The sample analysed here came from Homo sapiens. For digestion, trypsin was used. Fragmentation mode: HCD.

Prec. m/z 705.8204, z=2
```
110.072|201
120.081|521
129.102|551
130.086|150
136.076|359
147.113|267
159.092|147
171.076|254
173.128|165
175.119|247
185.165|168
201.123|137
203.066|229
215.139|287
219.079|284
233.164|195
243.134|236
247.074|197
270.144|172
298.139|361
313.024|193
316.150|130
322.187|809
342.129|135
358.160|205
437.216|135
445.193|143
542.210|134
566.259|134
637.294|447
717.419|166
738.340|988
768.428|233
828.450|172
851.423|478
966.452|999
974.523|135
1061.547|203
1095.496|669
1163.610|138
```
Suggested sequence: N(+0.98)SLEDLTAEDFR, 0.99
Molecular formula: C59H91N15O25; Calculated mass: 1409.6311 Da; Share of listed intensity explained: 63%; Backbone bonds with an ion: 10 of 11; Protein: E3 ubiquitin-protein ligase UBR5 (UBR5, O95071); Protein positions: 2665-2676; Organism: Homo sapiens; Measured neutral mass: 1409.626 Da; Residues whose order the peaks leave open: N1-S2
Fragment annotation: 120.081 -> Imm-F; 173.128 -> internal-SL-28; 175.119 -> y1; 201.123 -> internal-SL; 203.066 -> b2; 215.139 -> internal-LT; 243.134 -> internal-LE; 298.139 -> b3-18; 316.150 -> b3; 322.187 -> y2; 358.160 -> internal-LED; 437.216 -> y3; 445.193 -> b4; 542.210 -> b5-18; 566.259 -> y4; 637.294 -> y5; 738.340 -> y6; 851.423 -> y7; 966.452 -> y8; 1095.496 -> y9